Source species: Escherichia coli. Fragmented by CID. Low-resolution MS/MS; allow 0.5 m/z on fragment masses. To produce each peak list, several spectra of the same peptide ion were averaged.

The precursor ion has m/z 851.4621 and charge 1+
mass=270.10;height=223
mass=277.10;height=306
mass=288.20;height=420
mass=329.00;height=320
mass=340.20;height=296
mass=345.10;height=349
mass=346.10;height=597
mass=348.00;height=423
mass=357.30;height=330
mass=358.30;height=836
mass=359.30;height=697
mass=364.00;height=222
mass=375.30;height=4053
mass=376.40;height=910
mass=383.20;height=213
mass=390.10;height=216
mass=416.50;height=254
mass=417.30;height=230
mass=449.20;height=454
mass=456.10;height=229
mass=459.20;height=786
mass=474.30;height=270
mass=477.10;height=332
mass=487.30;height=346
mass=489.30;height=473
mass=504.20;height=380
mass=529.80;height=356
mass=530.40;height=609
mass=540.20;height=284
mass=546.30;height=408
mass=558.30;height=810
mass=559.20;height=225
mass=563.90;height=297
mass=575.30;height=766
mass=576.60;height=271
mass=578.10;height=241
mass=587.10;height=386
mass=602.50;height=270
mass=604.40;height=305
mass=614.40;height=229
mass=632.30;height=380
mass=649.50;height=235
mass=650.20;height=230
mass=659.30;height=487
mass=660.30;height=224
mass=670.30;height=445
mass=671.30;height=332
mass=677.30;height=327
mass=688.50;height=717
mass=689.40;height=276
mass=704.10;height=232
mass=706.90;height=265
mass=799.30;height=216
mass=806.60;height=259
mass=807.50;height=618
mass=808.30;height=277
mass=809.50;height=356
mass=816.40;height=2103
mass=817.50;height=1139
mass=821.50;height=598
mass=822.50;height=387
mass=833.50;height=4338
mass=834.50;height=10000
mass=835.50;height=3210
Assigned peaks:
375.30 → y3+ +SIR
358.30 → y3-NH3+
558.30 → y5-NH3+
833.50 → parent-H2O+
834.50 → parent-NH3+
376.40 → y3+ isotope
559.20 → y5-NH3+ isotope
Proposed peptide: YLAESIR
Estimated confidence: high, 99%
Molecular formula: C38H62N10O12 | Bond coverage: 1 of 6 | Protein match: Ubiquinone/menaquinone biosynthesis C-methyltransferase UbiE (ubiE, P0A887) | Protein's organism: Escherichia coli | Residues the ladder does not order: Y1-E4, S5-R7